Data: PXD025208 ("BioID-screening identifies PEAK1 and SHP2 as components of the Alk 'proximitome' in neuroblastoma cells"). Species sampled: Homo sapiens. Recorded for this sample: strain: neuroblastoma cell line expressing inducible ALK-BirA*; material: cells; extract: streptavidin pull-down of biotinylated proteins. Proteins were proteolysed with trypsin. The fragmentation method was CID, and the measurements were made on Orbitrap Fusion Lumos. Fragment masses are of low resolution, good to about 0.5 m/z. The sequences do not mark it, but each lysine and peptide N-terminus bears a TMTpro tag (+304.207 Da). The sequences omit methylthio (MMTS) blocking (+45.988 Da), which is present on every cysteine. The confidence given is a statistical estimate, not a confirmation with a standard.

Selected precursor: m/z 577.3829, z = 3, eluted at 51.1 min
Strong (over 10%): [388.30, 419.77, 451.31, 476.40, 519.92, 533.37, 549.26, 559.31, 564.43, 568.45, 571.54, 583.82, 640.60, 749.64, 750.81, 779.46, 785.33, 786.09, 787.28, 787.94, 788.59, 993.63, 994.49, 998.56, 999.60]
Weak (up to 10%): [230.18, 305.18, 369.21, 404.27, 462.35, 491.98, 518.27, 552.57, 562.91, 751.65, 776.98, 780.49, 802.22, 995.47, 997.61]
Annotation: [(451.31, "y(1)"), (564.43, "y(2)"), (779.46, "y(4)"), (993.63, "y(6)"), (369.21, "b(1)(2+)"), (419.77, "b(2)(2+)"), (476.40, "b(3)(2+)"), (519.92, "b(4)(2+)"), (583.82, "b(5)(2+)"), (640.60, "b(6)(2+)"), (571.54, "p-18(3+)"), (780.49, "y(4) M+1"), (994.49, "y(6) M+1")]
Match: KTISQIK
Confidence: 0.99
Modifications: only the fixed ones | Calculated monoisotopic mass: 1729.1283 Da | Precursor error: -0.8 ppm | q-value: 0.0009 | From protein: La-related protein 7 (LARP7, Q4G0J3) | Measured neutral mass: 1729.127 Da | Stretches of unproven order: none